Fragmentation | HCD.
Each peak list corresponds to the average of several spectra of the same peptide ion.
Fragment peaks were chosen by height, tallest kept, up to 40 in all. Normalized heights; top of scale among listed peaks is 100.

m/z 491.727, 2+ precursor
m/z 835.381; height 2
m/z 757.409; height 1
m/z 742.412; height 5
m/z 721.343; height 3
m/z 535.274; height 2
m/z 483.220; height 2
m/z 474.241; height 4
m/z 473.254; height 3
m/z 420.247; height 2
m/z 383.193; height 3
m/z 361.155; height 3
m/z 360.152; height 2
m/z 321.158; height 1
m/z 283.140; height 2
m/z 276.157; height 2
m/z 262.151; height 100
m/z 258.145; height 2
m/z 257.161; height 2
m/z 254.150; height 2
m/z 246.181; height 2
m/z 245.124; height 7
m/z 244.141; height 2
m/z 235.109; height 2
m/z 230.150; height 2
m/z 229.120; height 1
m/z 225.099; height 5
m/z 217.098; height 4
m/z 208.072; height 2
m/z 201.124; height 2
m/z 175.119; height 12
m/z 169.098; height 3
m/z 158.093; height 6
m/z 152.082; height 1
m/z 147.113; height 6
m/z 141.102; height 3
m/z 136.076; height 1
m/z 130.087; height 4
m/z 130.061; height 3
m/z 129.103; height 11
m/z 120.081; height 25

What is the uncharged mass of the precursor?
981.439 Da = 2 × (m/z − 1.00728).

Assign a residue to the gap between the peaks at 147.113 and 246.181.
A gap of 99.068 fits valine (V), residue mass 99.068.

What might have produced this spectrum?
FNADDSSVK (99%)

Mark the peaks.
ion	m/z
immonium F	120.081
y1-H2O	129.103
y1-NH3	130.087
y1	147.113
y2	246.181
y4	420.247
p-NH3^2	483.220
y5	535.274
y7	721.343
y8	835.381